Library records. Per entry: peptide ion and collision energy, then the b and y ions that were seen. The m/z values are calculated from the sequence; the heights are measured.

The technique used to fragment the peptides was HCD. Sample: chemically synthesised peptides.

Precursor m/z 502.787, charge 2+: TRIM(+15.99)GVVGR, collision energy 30
175.12, 1.00 y1
232.14, 0.32 y2
258.16, 0.32 b2
331.21, 0.23 y3
337.69, 0.32 b6 2+
374.21, 0.09 y7 2+
452.26, 0.09 y8 2+
487.30, 0.55 y5
634.33, 0.27 y6
674.37, 0.73 b6
747.42, 0.59 y7
773.43, 0.41 b7
830.46, 0.36 b8

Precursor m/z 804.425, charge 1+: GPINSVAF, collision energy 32
155.08, 1.00 b2
166.09, 0.19 y1
237.12, 0.22 y2
268.17, 0.58 b3
382.21, 0.75 b4
469.24, 0.47 b5
568.31, 0.17 b6
639.35, 0.14 b7

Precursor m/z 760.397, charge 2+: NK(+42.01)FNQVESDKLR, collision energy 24
175.12, 0.20 y1
285.16, 1.00 b2
288.20, 0.04 y2
416.30, 0.24 y3
432.22, 0.34 b3
531.32, 0.05 y4
546.27, 0.06 b4
674.33, 0.22 b5
703.38, 0.29 y11 2+
747.40, 0.46 y6
773.39, 0.15 b6
846.47, 0.34 y7
902.44, 0.07 b7
974.53, 0.16 y8
1088.57, 0.62 y9
1104.50, 0.07 b9
1235.64, 0.92 y10
1345.67, 0.13 b11

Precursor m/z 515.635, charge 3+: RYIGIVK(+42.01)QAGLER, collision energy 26
175.12, 0.11 y1
273.16, 0.03 y5 2+
304.16, 0.09 y2
337.19, 0.03 y6 2+
417.25, 0.07 y3
422.24, 0.33 y7 2+
433.26, 0.04 b3
436.77, 0.27 b7 2+
471.77, 0.20 y8 2+
474.27, 0.81 y4
490.28, 0.27 b4
500.80, 0.04 b8 2+
536.32, 0.17 b9 2+
545.30, 1.00 y5
603.36, 0.77 b5
613.37, 0.08 y11 2+
673.36, 0.98 y6
702.43, 0.73 b6
843.47, 0.42 y7
872.54, 0.28 b7
942.54, 0.10 y8
1000.59, 0.04 b8

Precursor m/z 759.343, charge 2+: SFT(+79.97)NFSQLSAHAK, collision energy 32
147.11, 0.12 y1
218.15, 0.14 y2
235.11, 0.20 b2
355.21, 0.30 y3
416.12, 0.07 b3
426.25, 0.16 y4
494.76, 0.05 y9 2+
513.28, 0.43 y5
530.16, 0.05 b4
551.79, 0.04 y10 2+
626.36, 0.35 y6
677.23, 0.05 b5
754.42, 0.21 y7
841.45, 1.00 y8
988.52, 0.48 y9
1102.56, 0.25 y10

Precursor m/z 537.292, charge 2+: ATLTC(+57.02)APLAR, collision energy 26
173.09, 0.18 b2
175.12, 0.05 y1
246.16, 0.03 y2
286.18, 0.03 b3
344.18, 0.11 y6 2+
387.22, 0.18 b4
394.71, 0.19 y7 2+
451.25, 0.29 y8 2+
456.29, 0.42 y4
501.77, 0.04 y9 2+
527.33, 0.41 y5
547.25, 0.03 b5
618.29, 0.03 b6
687.36, 0.87 y6
788.41, 1.00 y7
901.49, 0.32 y8

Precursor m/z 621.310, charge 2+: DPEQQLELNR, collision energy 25
175.12, 0.16 y1
213.09, 0.41 b2
289.16, 0.37 y2
342.13, 0.59 b3
386.72, 0.03 y6 2+
402.25, 0.57 y3
450.75, 0.10 y7 2+
470.19, 0.52 b4
515.27, 0.10 y8 2+
531.29, 0.88 y4
563.80, 0.70 y9 2+
598.25, 0.44 b5
644.37, 1.00 y5
711.33, 0.31 b6
772.43, 0.99 y6
840.37, 0.18 b7
900.49, 0.74 y7
953.46, 0.10 b8
1029.53, 0.29 y8
1067.50, 0.03 b9

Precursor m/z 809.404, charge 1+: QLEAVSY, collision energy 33
182.08, 0.11 y1
242.15, 0.74 b2
269.11, 0.38 y2
368.18, 0.07 y3
371.19, 1.00 b3
439.22, 0.03 y4
442.23, 0.93 b4
541.30, 0.20 b5
628.33, 0.07 b6